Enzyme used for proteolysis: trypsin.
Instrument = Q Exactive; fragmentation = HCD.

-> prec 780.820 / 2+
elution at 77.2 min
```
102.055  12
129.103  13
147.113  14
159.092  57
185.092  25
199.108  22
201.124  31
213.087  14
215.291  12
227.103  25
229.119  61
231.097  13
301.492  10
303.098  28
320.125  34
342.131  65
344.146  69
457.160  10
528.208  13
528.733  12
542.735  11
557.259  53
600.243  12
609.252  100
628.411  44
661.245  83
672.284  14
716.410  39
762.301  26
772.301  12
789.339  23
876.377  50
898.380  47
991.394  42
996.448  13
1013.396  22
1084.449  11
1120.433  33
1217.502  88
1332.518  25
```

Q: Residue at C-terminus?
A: Aspartate, i.e. D.

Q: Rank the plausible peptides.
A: IDDPEDSKPEDWD
Posterior probability: 99%

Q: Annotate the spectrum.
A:
  320.125 y2
  661.245 y5
  789.339 y6
  876.377 y7
  991.394 y8
  1120.433 y9
  1217.502 y10
  609.252 y10^2
  1332.518 y11
  229.119 b2
  344.146 b3
  772.301 b7
  600.243 y10-18^2
  201.124 a2
  185.092 DP-28 internal
  199.108 PE-28 internal
  213.087 DP internal
  227.103 PE internal
  342.131 DPE internal
  457.160 DDPE internal
  528.208 PEDW internal
  557.259 PEDSK internal
  102.055 imm E
  159.092 imm W